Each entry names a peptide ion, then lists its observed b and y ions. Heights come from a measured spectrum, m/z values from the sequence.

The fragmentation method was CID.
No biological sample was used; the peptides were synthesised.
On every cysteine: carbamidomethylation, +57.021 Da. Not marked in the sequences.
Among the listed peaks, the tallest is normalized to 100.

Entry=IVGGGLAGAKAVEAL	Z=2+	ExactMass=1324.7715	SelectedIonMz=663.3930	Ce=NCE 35
m/e, Abundance, Annotation
203.139, 4, y2
270.181, 2, b3
327.203, 2, b4
332.182, 10, y3
384.224, 2, b5
412.753, 1, b10²⁺
431.250, 2, y4
448.272, 2, b11²⁺
497.308, 16, b6
500.295, 1, y11²⁺
502.287, 3, y5
528.806, 2, y12²⁺
557.317, 1, y13²⁺
562.327, 40, b13²⁺
568.345, 20, b7
597.846, 100, b14²⁺
606.851, 11, y14²⁺
625.367, 5, b8
630.382, 11, y6
696.404, 8, b9
701.419, 6, y7
758.441, 30, y8
824.499, 9, b10
829.478, 18, y9
895.536, 10, b11
942.562, 2, y10
994.604, 48, b12
999.583, 4, y11
1056.605, 5, y12
1123.647, 27, b13
1194.684, 3, b14

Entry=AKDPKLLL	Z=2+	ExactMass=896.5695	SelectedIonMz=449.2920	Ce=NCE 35
m/e, Abundance, Annotation
132.102, 2, y1
200.139, 34, b2
243.686, 1, y4²⁺
245.186, 7, y2
315.166, 44, b3
327.203, 2, b6²⁺
358.270, 2, y3
383.745, 42, b7²⁺
413.773, 16, y7²⁺
486.365, 4, y4
540.314, 7, b5
583.418, 100, y5
653.398, 12, b6
698.445, 68, y6
766.482, 18, b7

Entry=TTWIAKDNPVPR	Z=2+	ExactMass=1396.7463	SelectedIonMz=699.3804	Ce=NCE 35
m/e, Abundance, Annotation
272.172, 16, y2
371.240, 26, y3
389.182, 11, b3
413.233, 1, y7²⁺
448.751, 5, y8²⁺
465.738, 2, b8²⁺
468.293, 17, y4
502.266, 8, b4
505.293, 8, y9²⁺
573.303, 7, b5
582.336, 100, y5
598.333, 59, y10²⁺
648.857, 6, y11²⁺
816.425, 40, b7
825.458, 41, y7
896.495, 82, y8
930.468, 8, b8
1009.579, 25, y9
1126.589, 10, b10
1195.658, 7, y10
1223.642, 2, b11

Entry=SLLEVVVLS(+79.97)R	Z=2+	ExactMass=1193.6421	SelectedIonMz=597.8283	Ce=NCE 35
m/e, Abundance, Annotation
175.119, 9, y1
201.123, 19, b2
314.207, 21, b3
327.173, 1, y5²⁺
342.117, 57, y2
376.707, 3, y6²⁺
441.228, 10, y7²⁺
443.250, 34, b4
455.201, 46, y3
497.770, 40, y8²⁺
542.318, 62, b5
554.270, 96, y4
641.387, 49, b6
653.338, 100, y5
740.455, 38, b7
752.407, 52, y6
853.539, 43, b8
881.449, 35, y7
994.533, 28, y8
1020.538, 6, b9

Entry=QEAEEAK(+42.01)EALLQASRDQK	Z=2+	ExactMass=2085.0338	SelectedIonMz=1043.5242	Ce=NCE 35
m/e, Abundance, Annotation
329.146, 3, b3
390.198, 7, y3
458.188, 6, b4
514.730, 2, b9²⁺
546.299, 9, y4
565.320, 3, y10²⁺
571.272, 4, b10²⁺
587.231, 2, b5
627.814, 7, b11²⁺
629.841, 10, y11²⁺
633.331, 61, y5
658.268, 8, b6
691.844, 4, b12²⁺
704.369, 77, y6
714.894, 11, y12²⁺
727.362, 4, b13²⁺
750.412, 23, y13²⁺
770.878, 15, b14²⁺
814.934, 54, y14²⁺
828.373, 28, b7
832.427, 80, y7
848.929, 6, b15²⁺
879.455, 14, y15²⁺
906.442, 13, b16²⁺
914.974, 77, y16²⁺
945.511, 81, y8
957.416, 14, b8
970.471, 76, b17²⁺
979.495, 82, y17²⁺
1028.453, 28, b9
1058.595, 29, y9
1129.632, 86, y10
1141.537, 38, b10
1254.621, 14, b11
1258.675, 100, y11
1382.680, 5, b12
1428.781, 28, y12
1499.818, 41, y13
1540.749, 2, b14
1628.860, 29, y14
1696.850, 11, b15
1757.903, 5, y15
1811.877, 80, b16
1828.940, 5, y16

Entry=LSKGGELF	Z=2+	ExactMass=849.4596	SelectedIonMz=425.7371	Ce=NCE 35
m/e, Abundance, Annotation
166.086, 57, y1
201.123, 12, b2
279.170, 14, y2
329.218, 19, b3
343.198, 10, b7²⁺
408.213, 14, y3
443.261, 2, b5
522.256, 4, y5
572.304, 23, b6
650.351, 36, y6
685.388, 100, b7
737.383, 29, y7

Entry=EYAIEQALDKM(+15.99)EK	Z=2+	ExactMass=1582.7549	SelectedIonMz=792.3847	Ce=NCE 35
m/e, Abundance, Annotation
293.113, 13, b2
364.150, 23, b3
390.202, 20, y6²⁺
423.191, 2, y3
489.750, 10, y8²⁺
551.286, 72, y4
554.271, 29, y9²⁺
606.277, 11, b5
610.813, 50, y10²⁺
646.332, 62, y11²⁺
654.811, 14, b11²⁺
666.313, 34, y5
719.332, 22, b12²⁺
727.863, 100, y12²⁺
734.336, 29, b6
779.397, 37, y6
805.373, 15, b7
850.434, 31, y7
918.457, 13, b8
978.492, 54, y8
1033.484, 24, b9
1107.535, 68, y9
1161.579, 4, b10
1220.619, 36, y10
1291.656, 19, y11
1308.614, 5, b11
1437.657, 15, b12
1454.720, 6, y12

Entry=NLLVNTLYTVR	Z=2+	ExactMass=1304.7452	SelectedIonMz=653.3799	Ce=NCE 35
m/e, Abundance, Annotation
228.134, 17, b2
274.187, 5, y2
341.218, 66, b3
375.235, 23, y3
376.719, 4, y6²⁺
440.287, 30, b4
538.298, 53, y4
539.816, 20, y9²⁺
554.330, 6, b5
596.358, 3, y10²⁺
752.430, 22, y6
768.461, 16, b7
866.473, 89, y7
931.525, 9, b8
965.541, 100, y8
1032.572, 3, b9
1078.625, 54, y9
1131.641, 4, b10

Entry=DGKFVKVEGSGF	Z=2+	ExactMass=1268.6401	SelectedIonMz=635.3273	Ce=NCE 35
m/e, Abundance, Annotation
223.108, 8, y2
301.151, 10, b3
310.140, 4, y3
367.161, 8, y4
448.219, 37, b4
452.250, 2, b8²⁺
480.761, 2, b9²⁺
485.256, 3, y9²⁺
496.204, 17, y5
524.277, 5, b10²⁺
547.287, 59, b5
549.303, 17, y10²⁺
552.788, 18, b11²⁺
577.814, 76, y11²⁺
595.272, 18, y6
675.382, 10, b6
723.367, 59, y7
774.451, 25, b7
822.436, 70, y8
903.493, 30, b8
960.515, 7, b9
969.504, 100, y9
1047.547, 8, b10
1104.568, 5, b11

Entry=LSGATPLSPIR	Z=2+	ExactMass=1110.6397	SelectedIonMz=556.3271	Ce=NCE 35
m/e, Abundance, Annotation
201.123, 3, b2
258.145, 2, b3
329.182, 6, b4
341.716, 3, y6²⁺
385.256, 11, y3
392.240, 3, y7²⁺
430.230, 21, b5
456.269, 1, y9²⁺
472.288, 8, y4
499.785, 7, y10²⁺
527.282, 2, b6
585.372, 2, y5
640.366, 3, b7
682.425, 100, y6
727.398, 3, b8
783.472, 25, y7
854.509, 2, y8
911.531, 16, y9
937.535, 2, b10
998.563, 2, y10

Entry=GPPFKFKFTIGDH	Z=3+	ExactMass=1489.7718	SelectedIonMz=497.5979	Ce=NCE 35
m/e, Abundance, Annotation
155.081, 5, b2
156.077, 4, y1
221.108, 2, y4²⁺
252.134, 1, b3
271.104, 1, y2
328.125, 5, y3
345.166, 4, y6²⁺
399.203, 2, b4
401.734, 4, b7²⁺
409.214, 2, y7²⁺
441.209, 10, y4
475.268, 13, b8²⁺
482.748, 4, y8²⁺
525.792, 2, b9²⁺
527.298, 1, b5
542.257, 11, y5
546.795, 5, y9²⁺
582.334, 3, b10²⁺
610.845, 4, b11²⁺
620.330, 8, y10²⁺
668.358, 100, b12²⁺
674.366, 2, b6
689.325, 11, y6
802.461, 5, b7
817.420, 1, y7
964.489, 3, y8

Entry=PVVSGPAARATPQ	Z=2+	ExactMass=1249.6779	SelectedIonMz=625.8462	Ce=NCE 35
m/e, Abundance, Annotation
197.128, 13, b2
244.129, 51, y2
296.197, 15, b3
345.177, 4, y3
357.698, 3, y7²⁺
383.229, 11, b4
406.225, 5, y8²⁺
416.214, 3, y4
434.735, 4, y9²⁺
440.250, 23, b5
478.251, 5, y10²⁺
504.285, 8, b11²⁺
527.786, 28, y11²⁺
537.303, 3, b6
552.812, 32, b12²⁺
572.315, 21, y5
577.320, 27, y12²⁺
608.340, 100, b7
643.352, 9, y6
679.377, 5, b8
714.389, 11, y7
811.442, 71, y8
835.478, 8, b9
868.464, 43, y9
906.516, 7, b10
955.496, 57, y10
1007.563, 88, b11
1054.564, 43, y11
1104.616, 8, b12